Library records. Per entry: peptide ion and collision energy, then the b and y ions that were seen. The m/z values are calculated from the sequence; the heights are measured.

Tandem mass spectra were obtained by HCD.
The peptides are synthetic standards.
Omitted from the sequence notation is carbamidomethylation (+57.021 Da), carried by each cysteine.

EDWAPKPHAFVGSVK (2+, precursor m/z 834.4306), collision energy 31
m=147.11 i=14 = y1
m=245.08 i=10 = b2
m=246.18 i=8 = y2
m=333.21 i=6 = y3
m=390.23 i=24 = y4
m=422.74 i=2 = y8²⁺
m=431.16 i=48 = b3
m=471.26 i=19 = y9²⁺
m=489.30 i=15 = y5
m=502.19 i=24 = b4
m=516.75 i=5 = b9²⁺
m=535.31 i=3 = y10²⁺
m=583.84 i=68 = y11²⁺
m=590.28 i=11 = b10²⁺
m=619.36 i=30 = y12²⁺
m=636.37 i=12 = y6
m=639.82 i=7 = b11²⁺
m=668.33 i=5 = b12²⁺
m=707.41 i=14 = y7
m=711.84 i=8 = b13²⁺
m=712.40 i=63 = y13²⁺
m=761.38 i=6 = b14²⁺
m=769.91 i=7 = y14²⁺
m=844.47 i=7 = y8
m=941.52 i=100 = y9
m=961.45 i=2 = b8
m=1032.49 i=2 = b9
m=1069.62 i=8 = y10
m=1166.67 i=99 = y11
m=1179.56 i=5 = b10
m=1237.71 i=14 = y12
m=1278.63 i=6 = b11
m=1335.65 i=5 = b12
m=1422.68 i=2 = b13
m=1521.75 i=4 = b14

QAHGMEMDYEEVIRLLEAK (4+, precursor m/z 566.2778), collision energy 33
m=147.11 i=36 = y1
m=200.10 i=1 = b2
m=218.15 i=84 = y2
m=327.64 i=12 = b6²⁺
m=337.16 i=9 = b3
m=347.19 i=12 = y3
m=365.23 i=2 = y6²⁺
m=393.16 i=4 = b7²⁺
m=394.18 i=8 = b4
m=421.78 i=9 = y7²⁺
m=450.67 i=8 = b8²⁺
m=454.93 i=2 = y11³⁺
m=460.28 i=5 = y4
m=471.31 i=22 = y8²⁺
m=525.22 i=17 = b5
m=535.83 i=63 = y9²⁺
m=573.36 i=7 = y5
m=600.35 i=100 = y10²⁺
m=654.27 i=61 = b6
m=681.89 i=75 = y11²⁺
m=729.46 i=9 = y6
m=739.40 i=91 = y12²⁺
m=785.31 i=10 = b7
m=804.92 i=22 = y13²⁺
m=842.55 i=15 = y7
m=869.44 i=6 = y14²⁺
m=900.33 i=18 = b8
m=941.61 i=15 = y8
m=963.47 i=2 = y16²⁺
m=1070.66 i=14 = y9
m=1199.70 i=7 = y10

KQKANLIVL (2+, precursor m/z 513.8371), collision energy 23
m=132.10 i=4 = y1
m=231.17 i=49 = y2
m=257.16 i=1 = b2
m=342.21 i=3 = b6²⁺
m=344.25 i=3 = y3
m=385.26 i=11 = b3
m=398.76 i=47 = b7²⁺
m=448.29 i=100 = b8²⁺
m=456.29 i=2 = b4
m=570.34 i=2 = b5
m=683.42 i=10 = b6
m=770.51 i=4 = y7
m=796.50 i=65 = b7
m=895.57 i=9 = b8
m=898.57 i=7 = y8

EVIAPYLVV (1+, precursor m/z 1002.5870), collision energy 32
m=217.15 i=8 = y2
m=229.12 i=78 = b2
m=330.24 i=13 = y3
m=342.20 i=88 = b3
m=413.24 i=46 = b4
m=493.30 i=4 = y4
m=510.29 i=15 = b5
m=590.35 i=100 = y5
m=661.39 i=21 = y6
m=673.36 i=57 = b6
m=786.44 i=25 = b7
m=885.51 i=7 = b8

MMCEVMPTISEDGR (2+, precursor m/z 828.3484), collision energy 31
m=175.12 i=11 = y1
m=232.14 i=27 = y2
m=263.09 i=8 = b2
m=347.17 i=3 = y3
m=423.12 i=13 = b3
m=552.16 i=15 = b4
m=563.24 i=12 = y5
m=651.23 i=8 = b5
m=777.37 i=5 = y7
m=874.43 i=100 = y8
m=1005.47 i=53 = y9
m=1104.54 i=27 = y10
m=1233.58 i=13 = y11
m=1393.61 i=12 = y12

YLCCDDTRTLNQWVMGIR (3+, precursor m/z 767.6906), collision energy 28
m=175.12 i=4 = y1
m=277.15 i=16 = b2
m=345.22 i=3 = y3
m=437.19 i=8 = b3
m=476.26 i=8 = y4
m=575.33 i=11 = y5
m=593.24 i=2 = b9²⁺
m=687.38 i=2 = y11²⁺
m=737.90 i=20 = y12²⁺
m=761.41 i=12 = y6
m=770.83 i=4 = b12²⁺
m=795.41 i=7 = y13²⁺
m=852.93 i=14 = y14²⁺
m=889.47 i=3 = y7
m=932.94 i=45 = y15²⁺
m=1003.51 i=7 = y8
m=1012.96 i=100 = y16²⁺
m=1069.50 i=10 = y17²⁺

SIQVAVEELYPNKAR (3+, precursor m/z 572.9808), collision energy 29
m=175.12 i=21 = y1
m=201.12 i=57 = b2
m=246.16 i=7 = y2
m=293.18 i=14 = y5²⁺
m=329.18 i=41 = b3
m=374.71 i=7 = y6²⁺
m=428.25 i=20 = b4
m=431.25 i=7 = y7²⁺
m=495.77 i=13 = y8²⁺
m=560.29 i=48 = y9²⁺
m=585.35 i=100 = y5
m=609.83 i=37 = y10²⁺
m=645.35 i=93 = y11²⁺
m=694.88 i=76 = y12²⁺
m=748.41 i=55 = y6
m=758.91 i=80 = y13²⁺
m=861.49 i=30 = y7
m=990.54 i=23 = y8
m=1119.58 i=31 = y9
m=1218.65 i=9 = y10
m=1289.68 i=14 = y11

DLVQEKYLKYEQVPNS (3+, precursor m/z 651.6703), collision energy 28
m=106.05 i=15 = y1
m=220.09 i=12 = y2
m=229.12 i=38 = b2
m=317.15 i=100 = y3
m=328.19 i=17 = b3
m=416.21 i=3 = y4
m=456.25 i=6 = b4
m=585.29 i=8 = b5
m=640.85 i=2 = b10²⁺
m=705.37 i=10 = b11²⁺
m=713.38 i=2 = b6
m=769.40 i=18 = b12²⁺
m=813.41 i=2 = y13²⁺
m=818.93 i=36 = b13²⁺
m=862.95 i=2 = y14²⁺
m=867.46 i=3 = b14²⁺
m=876.45 i=8 = b7
m=924.48 i=14 = b15²⁺
m=989.53 i=17 = b8
m=1117.63 i=1 = b9
m=1409.73 i=2 = b11

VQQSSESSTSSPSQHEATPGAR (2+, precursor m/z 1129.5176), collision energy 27
m=175.12 i=7 = y1
m=228.13 i=18 = b2
m=356.19 i=14 = b3
m=400.23 i=97 = y4
m=501.28 i=31 = y5
m=572.32 i=28 = y6
m=659.30 i=8 = b6
m=701.36 i=23 = y7
m=746.33 i=6 = b7
m=800.37 i=5 = y16²⁺
m=833.36 i=4 = b8
m=838.42 i=34 = y8
m=864.89 i=5 = y17²⁺
m=908.41 i=14 = y18²⁺
m=934.41 i=5 = b9
m=951.92 i=33 = y19²⁺
m=966.48 i=4 = y9
m=1006.94 i=12 = b20²⁺
m=1015.95 i=56 = y20²⁺
m=1079.98 i=13 = y21²⁺
m=1108.48 i=14 = b11
m=1150.56 i=100 = y11
m=1237.59 i=39 = y12
m=1324.62 i=31 = y13
m=1420.62 i=6 = b14
m=1425.67 i=23 = y14
m=1512.70 i=17 = y15
m=1599.74 i=19 = y16
m=1686.72 i=7 = b16
m=1757.76 i=13 = b17
m=1858.80 i=27 = b18
m=1902.84 i=5 = y19

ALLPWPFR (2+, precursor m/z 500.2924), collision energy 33
m=175.12 i=4 = y1
m=185.13 i=33 = b2
m=351.69 i=28 = y5²⁺
m=408.23 i=3 = y6²⁺
m=419.24 i=40 = y3
m=605.32 i=16 = y4
m=702.37 i=100 = y5
m=815.46 i=11 = y6